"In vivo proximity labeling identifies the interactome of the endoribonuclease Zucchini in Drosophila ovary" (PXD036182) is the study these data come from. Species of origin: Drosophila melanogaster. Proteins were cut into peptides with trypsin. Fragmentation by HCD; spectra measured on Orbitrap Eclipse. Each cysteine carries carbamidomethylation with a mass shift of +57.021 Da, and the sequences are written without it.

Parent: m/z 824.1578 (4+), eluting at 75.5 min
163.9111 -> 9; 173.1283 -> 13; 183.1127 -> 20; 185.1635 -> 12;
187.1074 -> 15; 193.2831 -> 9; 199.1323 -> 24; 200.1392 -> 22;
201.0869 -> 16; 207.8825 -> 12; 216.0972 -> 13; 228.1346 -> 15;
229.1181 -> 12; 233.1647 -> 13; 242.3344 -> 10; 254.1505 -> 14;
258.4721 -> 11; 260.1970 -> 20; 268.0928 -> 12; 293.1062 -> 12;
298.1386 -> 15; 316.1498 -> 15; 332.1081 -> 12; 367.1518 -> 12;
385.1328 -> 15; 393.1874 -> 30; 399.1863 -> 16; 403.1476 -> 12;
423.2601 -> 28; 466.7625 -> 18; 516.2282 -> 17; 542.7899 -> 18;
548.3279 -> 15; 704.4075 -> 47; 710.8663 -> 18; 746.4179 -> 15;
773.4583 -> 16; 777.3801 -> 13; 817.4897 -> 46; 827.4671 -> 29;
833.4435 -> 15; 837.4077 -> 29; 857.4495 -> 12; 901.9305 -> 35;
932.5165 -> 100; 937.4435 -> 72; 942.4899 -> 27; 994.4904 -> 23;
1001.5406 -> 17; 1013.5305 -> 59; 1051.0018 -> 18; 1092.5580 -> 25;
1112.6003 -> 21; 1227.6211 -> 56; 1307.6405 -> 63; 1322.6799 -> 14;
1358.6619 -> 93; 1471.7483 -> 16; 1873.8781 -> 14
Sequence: VSLRFTIDCTNIAEDSIMDVADFEKYIK [99%]
PTMs: only the fixed ones; Chemical formula: C145H229N35O48S2; Precursor error: +0.8 ppm; Bonds covered: 19 of 27; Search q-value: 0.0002; Organism: Drosophila melanogaster; Neutral mass: 3292.602 Da; Stretches of unproven order: V1-S2, L3-T6, D15-S16, F23-K25, I27-K28
Peak labels: {"260.1970": "y2", "423.2601": "y3", "827.4671": "y6", "942.4899": "y7", "1013.5305": "y8", "1112.6003": "y9", "1227.6211": "y10", "1358.6619": "y11", "1471.7483": "y12", "837.4077": "y14²⁺", "901.9305": "y15²⁺", "1873.8781": "y16", "937.4435": "y16²⁺", "1051.0018": "y18²⁺", "187.1074": "b2", "704.4075": "b6", "817.4897": "b7", "932.5165": "b8", "466.7625": "b8²⁺", "1092.5580": "b9", "1307.6405": "b11", "710.8663": "b12²⁺", "200.1392": "internal-NI-CO", "201.0869": "internal-AE", "216.0972": "internal-TN", "228.1346": "internal-NI", "229.1181": "internal-ID", "298.1386": "internal-DSI-H2O", "316.1498": "internal-DSI", "332.1081": "internal-EDS", "403.1476": "internal-AEDS"}